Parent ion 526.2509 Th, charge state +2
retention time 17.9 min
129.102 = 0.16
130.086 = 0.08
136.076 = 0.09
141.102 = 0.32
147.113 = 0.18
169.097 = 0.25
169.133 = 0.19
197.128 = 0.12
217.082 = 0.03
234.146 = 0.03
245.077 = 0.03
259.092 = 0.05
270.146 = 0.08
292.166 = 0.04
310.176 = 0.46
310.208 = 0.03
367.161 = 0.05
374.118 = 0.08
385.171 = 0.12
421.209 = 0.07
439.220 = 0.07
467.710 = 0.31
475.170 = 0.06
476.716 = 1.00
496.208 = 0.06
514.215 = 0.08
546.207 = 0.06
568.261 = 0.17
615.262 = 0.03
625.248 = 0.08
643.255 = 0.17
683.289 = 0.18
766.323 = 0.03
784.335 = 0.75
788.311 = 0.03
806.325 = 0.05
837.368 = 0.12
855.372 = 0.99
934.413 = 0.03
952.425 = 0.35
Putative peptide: VPATDEEYK (prob. 99%)
PTMs: none | Monoisotopic mass: 1050.4870 Da | Bonds covered: 8 of 8 | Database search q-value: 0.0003 | Observed mass: 1050.487 Da
Marked peaks: {"y8++": 476.72, "y7": 855.37, "y6": 784.34, "y2": 310.18, "y8": 952.43, "PA-CO internal": 141.10, "y8-H2O++": 467.71, "PA internal": 169.10, "a2": 169.13, "y1": 147.11, "y5": 683.29, "y4": 568.26, "PATDEE internal": 643.26, "y1-H2O": 129.10, "PATD internal": 385.17, "y7-H2O": 837.37, "b2": 197.13, "imm. Y": 136.08, "DEE internal": 374.12, "y1-NH3": 130.09, "PAT internal": 270.15, "PATDE internal": 514.22, "y3": 439.22, "y3-H2O": 421.21, "TDEE internal": 475.17, "EE internal": 259.09, "y2-H2O": 292.17, "y6-H2O": 766.32, "DE internal": 245.08, "y8-H2O": 934.41, "TD internal": 217.08}

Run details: The protease here was trypsin. The instrument in this experiment was Q Exactive HF; ions were fragmented by HCD.